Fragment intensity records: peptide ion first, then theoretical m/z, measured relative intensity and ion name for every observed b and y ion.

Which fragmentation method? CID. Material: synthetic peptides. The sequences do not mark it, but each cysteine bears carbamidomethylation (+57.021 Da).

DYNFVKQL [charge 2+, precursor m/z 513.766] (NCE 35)
	[244.166,1] y4^2
	[260.160,27] y2
	[279.098,30] b2
	[374.721,11] y6^2
	[384.190,1] b6^2
	[388.255,77] y3
	[393.140,30] b3
	[448.219,59] b7^2
	[456.253,6] y7^2
	[487.324,71] y4
	[540.209,44] b4
	[634.392,41] y5
	[639.277,100] b5
	[748.435,71] y6
	[767.372,20] b6
	[895.431,81] b7

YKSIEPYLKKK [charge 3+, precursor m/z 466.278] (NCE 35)
	[147.113,6] y1
	[202.155,2] y3^2
	[258.697,3] y4^2
	[275.208,9] y2
	[292.166,28] b2
	[311.166,3] b5^2
	[359.692,4] b6^2
	[388.755,39] y6^2
	[403.303,6] y3
	[441.224,4] b7^2
	[453.276,4] y7^2
	[492.282,2] b4
	[497.766,1] b8^2
	[509.818,11] y8^2
	[516.387,9] y4
	[553.334,100] y9^2
	[561.813,2] b9^2
	[617.382,20] y10^2
	[621.324,22] b5
	[625.861,43] b10^2
	[679.450,3] y5
	[718.377,2] b6
	[776.503,15] y6
	[881.440,1] b7
	[905.545,3] y7

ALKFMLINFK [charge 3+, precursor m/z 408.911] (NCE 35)
	[147.113,5] y1
	[157.115,10] b3^2
	[185.128,8] b2
	[261.158,22] y4^2
	[294.181,7] y2
	[296.170,10] b5^2
	[313.223,6] b3
	[317.700,19] y5^2
	[352.712,34] b6^2
	[383.220,5] y6^2
	[456.754,3] y7^2
	[460.292,7] b4
	[466.275,2] b8^2
	[520.802,42] y8^2
	[521.308,100] y4
	[539.810,4] b9^2
	[577.344,13] y9^2
	[591.332,27] b5
	[634.392,16] y5
	[704.416,23] b6

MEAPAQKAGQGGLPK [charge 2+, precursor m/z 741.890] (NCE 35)
	[244.166,17] y2
	[261.090,5] b2
	[332.127,4] b3
	[357.250,2] y3
	[364.208,3] y8^2
	[414.271,3] y4
	[428.256,2] y9^2
	[429.180,4] b4
	[471.293,7] y5
	[492.285,2] y10^2
	[500.217,4] b5
	[506.748,3] b10^2
	[527.804,5] y11^2
	[563.769,2] b12^2
	[576.330,77] y12^2
	[599.351,3] y6
	[611.849,100] y13^2
	[620.311,8] b13^2
	[628.276,8] b6
	[656.373,18] y7
	[668.838,4] b14^2
	[676.370,7] y14^2
	[727.410,26] y8
	[827.408,4] b8
	[855.505,13] y9
	[884.429,1] b9
	[983.563,7] y10
	[1012.488,4] b10
	[1054.600,4] y11
	[1069.510,2] b11
	[1126.531,2] b12
	[1151.653,16] y12
	[1222.690,6] y13
	[1239.615,23] b13
	[1336.668,3] b14

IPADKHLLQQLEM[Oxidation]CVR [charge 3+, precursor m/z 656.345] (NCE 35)
	[211.144,9] b2
	[282.181,9] b3
	[388.227,6] b7^2
	[397.208,9] b4
	[412.194,9] y6^2
	[434.218,6] y3
	[444.769,11] b8^2
	[476.223,6] y7^2
	[508.798,20] b9^2
	[525.303,14] b5
	[540.252,11] y8^2
	[572.827,63] b10^2
	[581.253,23] y4
	[596.794,9] y9^2
	[629.369,86] b11^2
	[662.362,3] b6
	[693.891,11] b12^2
	[710.296,37] y5
	[721.866,9] y11^2
	[767.408,6] b13^2
	[775.446,17] b7
	[785.913,29] y12^2
	[823.380,26] y6
	[843.427,37] y13^2
	[847.424,11] b14^2
	[878.945,100] y14^2
	[888.530,14] b8
	[896.958,23] b15^2
	[927.472,89] y15^2
	[951.439,20] y7
	[1016.589,3] b9
	[1079.497,6] y8
	[1144.647,3] b10

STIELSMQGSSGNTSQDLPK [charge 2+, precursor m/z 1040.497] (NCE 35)
	[357.250,6] y3
	[431.214,4] b4
	[472.277,9] y4
	[544.298,5] b5
	[567.275,2] y11^2
	[595.786,6] y12^2
	[600.335,9] y5
	[631.330,17] b6
	[659.815,1] y13^2
	[687.367,20] y6
	[725.336,2] y14^2
	[762.370,8] b7
	[768.852,2] y15^2
	[788.415,18] y7
	[825.394,9] y16^2
	[890.429,30] b8
	[902.458,16] y8
	[946.457,7] y18^2
	[947.450,15] b9
	[959.479,45] y9
	[996.981,13] y19^2
	[1046.511,7] y10
	[1121.514,8] b11
	[1133.543,30] y11
	[1178.536,3] b12
	[1190.565,100] y12
	[1292.579,10] b13
	[1318.623,42] y13
	[1393.626,12] b14
	[1449.664,22] y14
	[1480.658,6] b15
	[1536.696,31] y15
	[1608.717,9] b16
	[1649.780,8] y16
	[1723.744,9] b17
	[1778.823,1] y17
	[1836.828,51] b18

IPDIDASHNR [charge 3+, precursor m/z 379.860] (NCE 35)
	[211.144,2] b2
	[292.649,4] y5^2
	[406.704,3] y7^2
	[464.218,17] y8^2
	[513.253,100] y4
	[554.282,2] b5

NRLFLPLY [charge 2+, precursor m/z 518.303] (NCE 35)
	[182.081,13] y1
	[271.151,1] b2
	[371.224,22] b6^2
	[384.235,2] b3
	[392.218,97] y3
	[427.766,30] b7^2
	[461.281,2] y7^2
	[505.302,16] y4
	[531.304,18] b4
	[644.388,100] b5
	[765.455,2] y6
	[854.525,33] b7

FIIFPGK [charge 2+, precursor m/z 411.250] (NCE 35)
	[261.160,41] b2
	[301.187,3] y3
	[374.244,5] b3
	[448.255,10] y4
	[561.340,100] y5
	[674.424,1] y6

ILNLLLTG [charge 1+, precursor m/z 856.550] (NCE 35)
	[341.218,7] b3
	[454.302,18] b4
	[567.386,54] b5
	[630.382,3] y6
	[680.471,100] b6
	[743.466,2] y7
	[781.518,86] b7

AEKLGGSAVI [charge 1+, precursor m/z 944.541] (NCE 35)
	[329.182,1] b3
	[442.266,8] b4
	[499.287,4] b5
	[556.309,8] b6
	[616.366,5] y7
	[643.341,13] b7
	[714.378,27] b8
	[744.461,17] y8
	[813.446,100] b9

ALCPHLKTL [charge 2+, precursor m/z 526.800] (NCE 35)
	[185.128,5] b2
	[233.150,8] y2
	[306.197,8] y5^2
	[345.159,18] b3
	[361.245,10] y3
	[410.729,5] b7^2
	[434.739,33] y7^2
	[442.212,8] b4
	[461.252,100] b8^2
	[474.329,5] y4
	[491.281,5] y8^2
	[579.271,3] b5
	[611.388,8] y5
	[692.355,10] b6
	[708.440,44] y6
	[820.450,18] b7
	[868.471,13] y7
	[921.497,3] b8

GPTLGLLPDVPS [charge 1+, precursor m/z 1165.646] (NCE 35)
	[426.235,1] b5
	[514.251,9] y5
	[539.319,2] b6
	[627.335,7] y6
	[652.403,27] b7
	[749.456,4] b8
	[797.440,2] y8
	[864.483,9] b9
	[910.524,2] y9
	[963.551,100] b10
	[1060.604,21] b11
	[1108.625,1] y11